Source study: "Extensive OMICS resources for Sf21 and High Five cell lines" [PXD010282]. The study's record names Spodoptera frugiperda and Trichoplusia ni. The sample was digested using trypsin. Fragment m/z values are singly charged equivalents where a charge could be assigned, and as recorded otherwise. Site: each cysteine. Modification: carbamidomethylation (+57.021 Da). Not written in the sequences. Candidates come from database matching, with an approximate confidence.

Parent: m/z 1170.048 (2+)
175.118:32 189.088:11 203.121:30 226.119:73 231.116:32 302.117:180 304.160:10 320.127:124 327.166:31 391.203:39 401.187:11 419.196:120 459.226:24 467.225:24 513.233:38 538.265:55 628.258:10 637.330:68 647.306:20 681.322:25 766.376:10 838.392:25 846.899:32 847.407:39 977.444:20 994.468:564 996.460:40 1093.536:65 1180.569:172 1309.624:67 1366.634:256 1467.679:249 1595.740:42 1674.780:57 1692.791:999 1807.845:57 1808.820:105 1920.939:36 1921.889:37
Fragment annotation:
- y1 +R, 175.118
- y2 +E, 304.160
- y3 +Y, 467.225
- y4 +A, 538.265
- y5 +V, 637.330
- y6 +E, 766.376
- y8 +PM, 994.468
- y9 +V, 1093.536
- y10 +S, 1180.569
- y12 +GE, 1366.634
- y13 +T, 1467.679
- y14 +Q, 1595.740
- y15 +P, 1692.791
- y15(2+), 846.899
- b2 +ST, 189.088
- b3 +M, 320.127
- b4 +V, 419.196
- b6 +LD, 647.306
- y8-17, 977.444
- y15-18, 1674.780
- y15-17(2+), 838.392
- b3-18, 302.117
- b4-18, 401.187
- a4, 391.203
- MV-28 internal, 203.121
- PQ internal, 226.119
- MV internal, 231.116
- PQT internal, 327.166
- MVLD internal, 459.226
- PQTGE internal, 513.233
- y15(2+) isotope, 847.407
Peptide call: STMVLDPQTGESVPMEVAYER, probability 0.99
Mods: none
Molecular formula: C99H159N25O36S2
Theoretical neutral mass: 2338.0821 Da
Explained intensity: 90%
Backbone bonds with an ion: 16 of 20
Source protein: Uncharacterized protein LOC113494126 isoform X1 (LOC113494126, A0A7E5VIJ3)
Protein positions: 2438-2458
Precursor neutral mass: 2338.081 Da